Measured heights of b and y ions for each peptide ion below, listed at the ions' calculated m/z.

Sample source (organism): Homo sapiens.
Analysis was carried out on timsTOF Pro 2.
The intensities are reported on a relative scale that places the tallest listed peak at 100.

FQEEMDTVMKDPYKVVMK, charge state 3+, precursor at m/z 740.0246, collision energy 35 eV
276.134/52 [b2]
278.153/31 [y2]
377.222/69 [y3]
405.177/39 [b3]
604.385/55 [y5]
719.893/25 [y12++]
777.407/55 [y13++]
842.927/58 [y14++]
864.501/26 [y7]
971.970/71 [y16++]
979.528/12 [y8]
980.403/100 [b8]
1036.480/14 [b17++]
1238.664/31 [y10]

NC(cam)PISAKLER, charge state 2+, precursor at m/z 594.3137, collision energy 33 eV
275.081/66 [b2]
372.134/7 [b3]
417.246/14 [y3]
545.341/19 [y4]
616.378/28 [y5]
703.410/46 [y6]
771.382/26 [b7]
816.494/46 [y7]
913.547/100 [y8]
1013.508/17 [b9]

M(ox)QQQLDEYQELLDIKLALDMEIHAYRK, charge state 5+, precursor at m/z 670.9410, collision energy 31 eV
276.101/12 [b2]
337.690/56 [y5++]
394.232/66 [y6++]
404.160/82 [b3]
458.754/39 [y7++]
466.277/43 [y3]
524.274/58 [y8++]
532.218/85 [b4]
537.314/58 [y4]
581.787/35 [y9++]
645.302/45 [b5]
673.848/65 [y11++]
674.373/45 [y5]
730.390/31 [y12++]
760.329/21 [b6]
787.457/23 [y6]
794.437/100 [y13++]
889.372/29 [b7]
908.493/40 [y15++]
916.500/11 [y7]
1021.577/22 [y17++]
1047.540/29 [y8]
1052.435/11 [b8]
1086.098/46 [y18++]
1150.128/25 [y19++]
1162.567/21 [y9]
1275.651/21 [y10]
1346.688/22 [y11]
1459.773/12 [y12]

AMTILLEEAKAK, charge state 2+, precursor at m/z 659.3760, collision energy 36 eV
203.085/17 [b2]
218.150/27 [y2]
304.133/27 [b3]
346.245/46 [y3]
417.217/23 [b4]
417.282/42 [y4]
530.301/12 [b5]
546.325/33 [y5]
643.385/12 [b6]
675.367/27 [y6]
772.427/12 [b7]
788.451/100 [y7]
901.535/41 [y8]
972.507/7 [b9]
1014.619/37 [y9]
1115.667/23 [y10]
1246.708/7 [y11]

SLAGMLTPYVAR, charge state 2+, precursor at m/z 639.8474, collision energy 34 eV
329.182/46 [b4]
460.222/74 [b5]
508.288/41 [y4]
573.307/99 [b6]
605.341/89 [y5]
706.388/65 [y6]
819.472/29 [y7]
950.513/100 [y8]
1007.534/67 [y9]
1033.539/14 [b10]
1078.571/34 [y10]
1104.576/49 [b11]

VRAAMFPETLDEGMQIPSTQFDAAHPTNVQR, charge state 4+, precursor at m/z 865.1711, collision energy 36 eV
497.265/56 [y9++]
502.255/50 [b9++]
529.292/56 [b5]
616.311/46 [b11++]
617.337/25 [y5]
628.313/12 [y11++]
676.360/51 [b6]
709.343/100 [b13++]
714.389/35 [y6]
773.413/35 [b7]
774.863/10 [b14++]
786.382/10 [y14++]
834.908/73 [y15++]
838.892/60 [b15++]
891.450/22 [y16++]
895.434/68 [b16++]
902.455/31 [b8]
922.485/30 [y8]
955.479/25 [y17++]
1003.503/46 [b9]
1021.000/14 [y18++]
1049.510/39 [y19++]
1108.549/11 [y10]
1114.032/41 [y20++]
1116.587/31 [b10]
1171.545/54 [y21++]
1175.564/46 [b21++]
1231.614/61 [b11]
1255.618/11 [y11]
1360.657/11 [b12]
1383.676/11 [y12]
1417.678/36 [b13]